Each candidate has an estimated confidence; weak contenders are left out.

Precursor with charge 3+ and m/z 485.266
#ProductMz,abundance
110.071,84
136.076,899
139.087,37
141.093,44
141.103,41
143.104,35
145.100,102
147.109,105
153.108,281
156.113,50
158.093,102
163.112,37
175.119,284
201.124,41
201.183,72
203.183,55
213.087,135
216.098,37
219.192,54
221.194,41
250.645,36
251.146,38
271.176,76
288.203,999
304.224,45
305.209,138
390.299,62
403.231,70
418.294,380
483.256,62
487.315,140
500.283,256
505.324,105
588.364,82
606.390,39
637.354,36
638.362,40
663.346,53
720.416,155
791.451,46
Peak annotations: 136.076 (immonium Y), 158.093 (y1-NH3), 175.119 (y1), 213.087 (int(PD)), 216.098 (int(TN)), 250.645 (y4++), 271.176 (y2-NH3), 288.203 (y2), 390.299 (a1), 403.231 (y3), 418.294 (b1), 483.256 (y4-NH3), 487.315 (b2-H2O), 500.283 (y4), 505.324 (b2), 588.364 (b3-H2O), 663.346 (y5), 720.416 (b4), 791.451 (b5)
Proposed sequence: [iTRAQ8plex]-LSTNAYPDLR
Confidence in the match: 99%
Modifications: an iTRAQ 8-plex tag on the N-terminus
Calculated monoisotopic mass: 1452.7879 Da
Bonds covered: 8 of 9
Neutral mass: 1452.776 Da

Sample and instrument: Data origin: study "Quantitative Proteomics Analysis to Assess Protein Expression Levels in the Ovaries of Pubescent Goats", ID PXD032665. Sample: Capra hircus. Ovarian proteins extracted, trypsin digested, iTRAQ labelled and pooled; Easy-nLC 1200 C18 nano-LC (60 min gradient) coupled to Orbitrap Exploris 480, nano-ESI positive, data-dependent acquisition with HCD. The sample: strain: Anhui white goat; material: ovary; itraq mix: prepubertal and pubertal ovaries. The peptides result from digestion with trypsin.